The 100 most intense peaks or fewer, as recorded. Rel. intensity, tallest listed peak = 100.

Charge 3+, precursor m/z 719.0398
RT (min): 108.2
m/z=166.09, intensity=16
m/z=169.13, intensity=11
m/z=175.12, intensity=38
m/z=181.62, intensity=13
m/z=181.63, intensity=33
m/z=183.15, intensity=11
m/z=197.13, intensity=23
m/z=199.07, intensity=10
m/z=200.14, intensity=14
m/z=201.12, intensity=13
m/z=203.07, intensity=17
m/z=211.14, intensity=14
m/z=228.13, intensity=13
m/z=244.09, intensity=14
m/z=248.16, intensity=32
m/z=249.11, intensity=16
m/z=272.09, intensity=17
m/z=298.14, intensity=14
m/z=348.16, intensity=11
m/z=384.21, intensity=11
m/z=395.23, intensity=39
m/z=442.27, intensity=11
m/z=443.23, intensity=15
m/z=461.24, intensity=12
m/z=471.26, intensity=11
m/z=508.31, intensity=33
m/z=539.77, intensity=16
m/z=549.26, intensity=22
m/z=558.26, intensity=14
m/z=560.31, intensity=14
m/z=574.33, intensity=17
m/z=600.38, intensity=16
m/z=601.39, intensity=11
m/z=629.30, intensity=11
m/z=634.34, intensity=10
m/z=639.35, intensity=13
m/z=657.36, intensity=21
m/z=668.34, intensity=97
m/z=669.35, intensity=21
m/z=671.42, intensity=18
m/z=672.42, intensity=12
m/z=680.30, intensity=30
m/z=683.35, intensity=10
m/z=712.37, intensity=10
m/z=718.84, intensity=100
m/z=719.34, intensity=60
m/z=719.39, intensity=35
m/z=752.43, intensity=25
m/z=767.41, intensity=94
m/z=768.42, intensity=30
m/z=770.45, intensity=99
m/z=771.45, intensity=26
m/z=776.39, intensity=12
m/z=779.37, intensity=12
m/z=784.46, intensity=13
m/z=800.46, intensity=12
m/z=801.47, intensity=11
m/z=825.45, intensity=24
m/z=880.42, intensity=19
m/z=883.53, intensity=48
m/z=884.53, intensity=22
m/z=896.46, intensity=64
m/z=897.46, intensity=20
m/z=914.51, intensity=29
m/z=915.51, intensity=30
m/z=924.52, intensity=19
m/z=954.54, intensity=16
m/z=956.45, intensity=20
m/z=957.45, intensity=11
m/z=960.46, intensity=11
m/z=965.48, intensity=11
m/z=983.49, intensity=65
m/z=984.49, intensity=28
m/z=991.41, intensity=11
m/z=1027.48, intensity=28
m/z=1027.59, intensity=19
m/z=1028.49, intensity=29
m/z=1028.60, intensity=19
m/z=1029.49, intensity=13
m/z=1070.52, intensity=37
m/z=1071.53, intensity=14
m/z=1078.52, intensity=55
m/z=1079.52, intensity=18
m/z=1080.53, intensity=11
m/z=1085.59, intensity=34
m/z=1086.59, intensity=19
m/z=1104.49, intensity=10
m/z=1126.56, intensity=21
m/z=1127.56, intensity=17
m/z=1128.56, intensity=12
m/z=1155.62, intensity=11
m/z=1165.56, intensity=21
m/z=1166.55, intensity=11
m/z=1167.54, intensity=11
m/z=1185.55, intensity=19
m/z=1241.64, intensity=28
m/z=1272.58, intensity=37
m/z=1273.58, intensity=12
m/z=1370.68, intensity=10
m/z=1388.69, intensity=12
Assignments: 248.16 y2, 395.23 y3, 508.31 y4, 668.34 y5, 767.41 y6, 384.21 y6^2, 896.46 y7, 983.49 y8, 1070.52 y9, 1185.55 y10, 1272.58 y11, 197.13 b2, 657.36 b6, 770.45 b7, 883.53 b8, 1085.59 b10, 1388.69 b13, 965.48 y8-H2O, 639.35 b6-H2O, 752.43 b7-H2O, 1241.64 b12-H2O, 1370.68 b13-H2O, 169.13 a2, 183.15 internal PL-CO, 201.12 internal SI, 203.07 internal SD, 211.14 internal PL, 348.16 internal PYS, 461.24 internal LPYS, 471.26 internal PLPY, 574.33 internal PYSIL, 669.35 y5 M+1, 768.42 y6 M+1, 771.45 b7 M+1, 884.53 b8 M+1, 897.46 y7 M+1, 984.49 y8 M+1, 1071.53 y9 M+1, 1086.59 b10 M+1, 1273.58 y11 M+1
Call: VPLPYSILSDSSEVC[+57.0215]LFTK
Probability: 99%
Could also be: none in contention
PTMs: carbamidomethylation on C15 | Theoretical neutral mass: 2154.0919 Da | Precursor mass error: +2.6 ppm | Matched intensity: 50% | Source protein: Ribosomal L1 domain-containing protein 1 (Rsl1d1, G3GWL7) | Protein positions: 79-97 | Protein's organism: Cricetulus griseus | Order not fixed by the main ion series: V1-P2, L3-S6, T18-K19
Probably co-isolated: HILGFDTGDAVLNEAAQILR/3 at m/z 718.39, with 175.12 y1, 600.38 y5, 671.42 y6, 683.35 b6, 800.46 y7, 914.51 y8, 956.45 b9, 1027.48 b10, 1027.59 y9, 1126.56 b11

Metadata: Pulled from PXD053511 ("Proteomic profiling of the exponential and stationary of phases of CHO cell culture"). Source species: Cricetulus griseus. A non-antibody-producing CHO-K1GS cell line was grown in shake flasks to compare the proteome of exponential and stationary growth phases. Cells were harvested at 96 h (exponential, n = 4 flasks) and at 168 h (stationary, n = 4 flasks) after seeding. The sample: strain: CHO-K1GS (non-antibody producing); material: cell pellet; medium: CD FortiCHO with 4 mM L-glutamine; treatment: cycloheximide before harvest; dose: 100 µg/ml for 5 min; time: 96 h (exponential phase). For digestion, trypsin was used. Instrument used: Orbitrap Eclipse. Fragmentation used: HCD.